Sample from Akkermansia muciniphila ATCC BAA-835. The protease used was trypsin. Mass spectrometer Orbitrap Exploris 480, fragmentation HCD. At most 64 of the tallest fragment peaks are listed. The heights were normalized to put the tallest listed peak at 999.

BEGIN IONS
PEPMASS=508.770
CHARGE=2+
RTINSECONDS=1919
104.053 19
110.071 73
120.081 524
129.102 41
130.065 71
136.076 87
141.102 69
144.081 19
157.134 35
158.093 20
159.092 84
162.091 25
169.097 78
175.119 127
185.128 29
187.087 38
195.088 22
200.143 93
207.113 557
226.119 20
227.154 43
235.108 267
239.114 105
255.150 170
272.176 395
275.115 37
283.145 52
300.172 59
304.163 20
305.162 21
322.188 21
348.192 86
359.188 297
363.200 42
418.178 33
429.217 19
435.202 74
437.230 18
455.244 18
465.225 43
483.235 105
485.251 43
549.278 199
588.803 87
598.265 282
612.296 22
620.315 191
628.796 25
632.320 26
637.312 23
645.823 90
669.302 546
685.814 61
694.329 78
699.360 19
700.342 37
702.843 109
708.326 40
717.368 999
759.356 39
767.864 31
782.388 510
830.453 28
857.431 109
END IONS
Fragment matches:
y1	175.119
y3	363.200
y4	549.278
y5	620.315
y6	717.368
y6^2	359.188
y7	830.453
b2	300.172
y1-17	158.093
y6-18	699.360
y6-17	700.342
a2	272.176
imm. W	159.092
Sequences that fit:
* WLPAWSTR, very strong
Modifications: none
Formula: C49H69N13O11
Calculated monoisotopic mass: 1015.5240 Da
Matched intensity: 33%
Backbone bonds with an ion: 6 of 7
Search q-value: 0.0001
Protein: TraB/GumN family protein (Amuc_1419, B2UKW9)
Measured neutral mass: 1015.525 Da
Residues whose order the peaks leave open: S6-T7
Probably mixed in: SFLAYMER, 2+, precursor 508.75. Ions: b2 235.108, y2 304.163, b3 348.192, y3 435.202, y4 598.265, y5 669.302, y6 782.388